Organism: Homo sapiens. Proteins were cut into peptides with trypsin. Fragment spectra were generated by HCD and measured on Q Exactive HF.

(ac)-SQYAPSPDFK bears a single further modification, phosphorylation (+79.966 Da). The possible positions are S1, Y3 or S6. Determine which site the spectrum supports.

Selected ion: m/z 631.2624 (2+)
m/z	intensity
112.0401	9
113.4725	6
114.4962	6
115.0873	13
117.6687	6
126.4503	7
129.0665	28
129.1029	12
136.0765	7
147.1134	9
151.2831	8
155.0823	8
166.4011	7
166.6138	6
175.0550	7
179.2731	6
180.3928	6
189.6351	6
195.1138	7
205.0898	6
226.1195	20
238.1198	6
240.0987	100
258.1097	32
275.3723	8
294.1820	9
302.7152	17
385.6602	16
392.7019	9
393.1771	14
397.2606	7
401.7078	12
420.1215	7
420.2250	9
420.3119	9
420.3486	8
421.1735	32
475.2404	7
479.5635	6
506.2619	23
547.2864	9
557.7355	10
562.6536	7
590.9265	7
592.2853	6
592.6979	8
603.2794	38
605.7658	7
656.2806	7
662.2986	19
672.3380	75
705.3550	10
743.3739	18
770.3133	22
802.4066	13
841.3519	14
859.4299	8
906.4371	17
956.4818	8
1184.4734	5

The modification is placed on S6, which gives (ac)-SQYAPS(ph)PDFK. The evidence from y6 2+ at 385.6602, b3 at 421.1735 and y6 at 770.3133 fits S6 and not Y3. The assignment to S6 agrees with b2 at 258.1097, b3 at 421.1735 and y6 at 770.3133, while the assignment to S1 does not.

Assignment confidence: 0.99
Peak assignments: {"240.10": "b2-H2O", "672.34": "y6-H3PO4", "421.17": "b3", "258.11": "b2", "506.26": "y4", "770.31": "y6", "743.37": "y7-H3PO4", "906.44": "y8-H3PO4", "385.66": "y6 2+", "393.18": "a3", "841.35": "y7", "129.10": "y1-H2O", "557.74": "y9-H2O 2+", "294.18": "y2", "147.11": "y1", "136.08": "immonium Y"}